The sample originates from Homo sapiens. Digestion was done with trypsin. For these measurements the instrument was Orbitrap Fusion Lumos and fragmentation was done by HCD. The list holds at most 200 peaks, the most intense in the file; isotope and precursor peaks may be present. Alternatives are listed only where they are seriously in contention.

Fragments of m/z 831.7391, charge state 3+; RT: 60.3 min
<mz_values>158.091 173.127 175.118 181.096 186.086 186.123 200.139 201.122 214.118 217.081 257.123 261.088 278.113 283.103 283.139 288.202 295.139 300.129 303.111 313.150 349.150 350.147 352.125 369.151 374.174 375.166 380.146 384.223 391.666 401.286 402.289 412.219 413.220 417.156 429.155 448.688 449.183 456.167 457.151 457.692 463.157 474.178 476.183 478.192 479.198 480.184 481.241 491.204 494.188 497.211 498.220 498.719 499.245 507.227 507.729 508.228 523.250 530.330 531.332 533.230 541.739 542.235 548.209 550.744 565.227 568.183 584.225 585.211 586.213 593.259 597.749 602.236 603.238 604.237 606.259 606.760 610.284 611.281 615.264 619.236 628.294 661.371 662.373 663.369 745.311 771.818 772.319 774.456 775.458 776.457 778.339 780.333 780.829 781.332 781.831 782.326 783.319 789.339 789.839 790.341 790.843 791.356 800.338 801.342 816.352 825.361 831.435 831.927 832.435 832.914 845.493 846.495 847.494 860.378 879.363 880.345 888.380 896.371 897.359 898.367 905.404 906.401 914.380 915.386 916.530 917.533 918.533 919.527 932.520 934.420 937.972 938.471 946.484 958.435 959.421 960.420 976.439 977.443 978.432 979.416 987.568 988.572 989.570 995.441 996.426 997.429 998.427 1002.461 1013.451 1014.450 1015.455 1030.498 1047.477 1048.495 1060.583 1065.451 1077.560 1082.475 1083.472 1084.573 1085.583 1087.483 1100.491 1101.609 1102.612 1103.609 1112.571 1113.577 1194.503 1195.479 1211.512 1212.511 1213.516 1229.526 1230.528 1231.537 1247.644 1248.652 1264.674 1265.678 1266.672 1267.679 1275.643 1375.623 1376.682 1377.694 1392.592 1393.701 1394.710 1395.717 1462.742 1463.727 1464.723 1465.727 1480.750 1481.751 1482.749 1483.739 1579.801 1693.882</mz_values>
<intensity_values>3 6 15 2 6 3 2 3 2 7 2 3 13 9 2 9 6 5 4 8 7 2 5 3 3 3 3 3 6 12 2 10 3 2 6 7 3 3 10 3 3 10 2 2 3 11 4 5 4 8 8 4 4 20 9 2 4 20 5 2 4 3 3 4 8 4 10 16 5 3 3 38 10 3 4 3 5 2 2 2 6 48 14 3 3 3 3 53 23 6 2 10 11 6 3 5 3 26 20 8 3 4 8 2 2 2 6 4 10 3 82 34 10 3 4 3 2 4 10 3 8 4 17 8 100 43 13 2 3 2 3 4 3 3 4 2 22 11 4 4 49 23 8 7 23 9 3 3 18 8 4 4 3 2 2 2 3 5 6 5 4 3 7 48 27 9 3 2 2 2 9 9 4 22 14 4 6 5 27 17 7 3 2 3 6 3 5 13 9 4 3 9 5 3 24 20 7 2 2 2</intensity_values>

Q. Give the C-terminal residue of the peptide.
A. Arginine, written R.

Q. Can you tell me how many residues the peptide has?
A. It has 22 residues.

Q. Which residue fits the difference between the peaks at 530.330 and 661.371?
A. The spacing comes out at 131.041. That corresponds to methionine (M), residue mass 131.040.

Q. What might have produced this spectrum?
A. QGNC[+71.0371]QPTNVSEYNAAALMELLR
Match probability: 90%

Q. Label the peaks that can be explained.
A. 916.530 -> y8, 845.493 -> y7, 774.456 -> y6, 987.568 -> y9, 661.371 -> y5, 1101.609 -> y10, 917.533 -> y8 13C, 602.236 -> b5, 846.495 -> y7 13C, 1264.674 -> y11, 1102.612 -> y10 13C, 1480.750 -> y13, 775.458 -> y6 13C, 996.426 -> b9-NH3, 988.572 -> y9 13C, 1229.526 -> b11, 530.330 -> y4, 1481.751 -> y13 13C, 1013.451 -> b9, 1265.678 -> y11 13C, 914.380 -> b8, 585.211 -> b5-NH3, 175.118 -> y1, 662.373 -> y5 13C, 1230.528 -> b11 13C, 918.533 -> y8 13C2, 278.113 -> YN internal, 401.286 -> y3, 897.359 -> b8-NH3, 847.494 -> y7 13C2, 457.151 -> b4-NH3, 474.178 -> b4, 584.225 -> b5-H2O, 603.238 -> b5 13C, 412.219 -> PTNV internal, 1463.727 -> y13-NH3, 997.429 -> b9-NH3 13C, 288.202 -> y2, 1212.511 -> b11-H2O 13C, 1211.512 -> b11-H2O, 1103.609 -> y10 13C2, 283.103 -> b3-NH3, 989.570 -> y9 13C2, 1014.450 -> b9 13C, 800.338 -> b7, 313.150 -> PTN internal, 915.386 -> b8 13C, 1266.672 -> y11 13C2, 217.081 -> SE internal, 1482.749 -> y13 13C2, 995.441 -> b9-H2O, 349.150 -> YNA internal, 1376.682 -> y12-NH3, 1247.644 -> y11-NH3, 295.139 -> PTN-H2O internal, 186.086 -> b2, 628.294 -> PTNVSE internal, 776.457 -> y6 13C2, 1083.472 -> b10-H2O 13C, 1464.723 -> y13-NH3 13C, 531.332 -> y4 13C, 300.129 -> b3, 1392.592 -> b12, 1082.475 -> b10-H2O, 1248.652 -> y11-NH3 13C, 586.213 -> b5-NH3 13C, 896.371 -> b8-H2O, 494.188 -> SEYN internal, 1231.537 -> b11 13C2, 1213.516 -> b11-H2O 13C2, 1015.455 -> b9 13C2, 303.111 -> C[+71.0371]Q internal, 938.471 -> y17-NH3++ 13C, 1377.694 -> y12-NH3 13C, 898.367 -> b8-NH3 13C, 158.091 -> a2, 998.427 -> b9-NH3 13C2, 604.237 -> b5 13C2, 1465.727 -> y13-NH3 13C2, 186.123 -> NV-CO internal, 413.220 -> PTNV internal 13C, 456.167 -> b4-H2O, 937.972 -> y17-NH3++, 380.146 -> SEY internal, 946.484 -> y17++, 374.174 -> LME internal, 1462.742 -> y13-H2O, 1267.679 -> y11 13C3, 257.123 -> NAA internal, 801.342 -> b7 13C, 214.118 -> NV internal, 402.289 -> y3 13C, 478.192 -> EYNA internal, 417.156 -> NC[+71.0371]Q internal

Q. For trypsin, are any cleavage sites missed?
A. Missed sites: 0.

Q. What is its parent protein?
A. Angiomotin (AMOT, Q4VCS5), residues 644 to 665.

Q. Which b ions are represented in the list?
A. b2, b3, b4, b5, b7, b8, b9, b11 and b12.